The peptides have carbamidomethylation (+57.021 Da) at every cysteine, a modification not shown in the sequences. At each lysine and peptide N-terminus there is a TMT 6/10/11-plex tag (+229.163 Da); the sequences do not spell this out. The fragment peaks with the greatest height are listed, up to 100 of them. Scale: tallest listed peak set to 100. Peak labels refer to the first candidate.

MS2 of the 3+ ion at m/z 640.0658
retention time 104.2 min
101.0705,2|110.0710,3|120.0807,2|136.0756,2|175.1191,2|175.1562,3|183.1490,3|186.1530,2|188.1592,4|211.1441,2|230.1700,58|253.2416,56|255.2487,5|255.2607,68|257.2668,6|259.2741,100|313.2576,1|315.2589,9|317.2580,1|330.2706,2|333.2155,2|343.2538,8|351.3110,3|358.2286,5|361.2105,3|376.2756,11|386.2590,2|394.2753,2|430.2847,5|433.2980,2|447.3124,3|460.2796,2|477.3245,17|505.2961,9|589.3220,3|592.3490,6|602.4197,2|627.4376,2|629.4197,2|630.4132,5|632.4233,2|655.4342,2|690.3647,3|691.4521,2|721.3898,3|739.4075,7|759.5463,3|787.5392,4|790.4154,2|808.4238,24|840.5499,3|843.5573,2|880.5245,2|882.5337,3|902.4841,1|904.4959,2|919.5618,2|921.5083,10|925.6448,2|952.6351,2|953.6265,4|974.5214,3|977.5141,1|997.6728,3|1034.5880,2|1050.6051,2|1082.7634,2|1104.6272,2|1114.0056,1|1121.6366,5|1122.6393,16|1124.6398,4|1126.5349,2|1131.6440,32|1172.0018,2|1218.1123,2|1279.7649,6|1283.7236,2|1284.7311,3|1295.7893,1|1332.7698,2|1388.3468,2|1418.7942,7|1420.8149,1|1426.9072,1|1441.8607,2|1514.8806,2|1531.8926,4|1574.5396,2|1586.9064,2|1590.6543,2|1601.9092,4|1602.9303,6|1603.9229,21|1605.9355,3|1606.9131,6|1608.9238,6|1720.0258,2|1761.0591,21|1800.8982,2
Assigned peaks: 376.2756 y1 +K; 477.3245 y2 +T; 592.3490 y3 +D; 721.3898 y4 +E; 808.4238 y5 +S; 921.5083 y6 +I; 1034.5880 y7 +L; 1131.6440 y8 +P; 343.2538 b1 +I; 430.2847 b2 +S; 787.5392 b3 +K; 394.2753 b3^2; 997.6728 b5 +PL; 1441.8607 b9; 790.4154 y5-H2O; 315.2589 a1; 759.5463 a3; 655.4342 int. SKPL; 230.1700 whole tag
Peptide: ISKPLISEDTK
Certainty: 99%
PTMs: only the fixed ones; Monoisotopic mass: 1917.1755 Da; Precursor mass error: +0.0 ppm; Neutral mass: 1917.176 Da; Stretches of unproven order: none

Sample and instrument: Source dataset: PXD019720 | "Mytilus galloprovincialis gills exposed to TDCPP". Sample origin: Mytilus galloprovincialis. Sample details: run type: fraction series; material: gills; mixed conditions: control, solvent control (acetone) and TDCPP 10 µg/L at 7 and 28 days; extract: high pH reversed-phase peptide fraction; fraction: fraction 6. Proteins were subjected to digestion with trypsin. Mass spectrometer: LTQ Orbitrap Elite.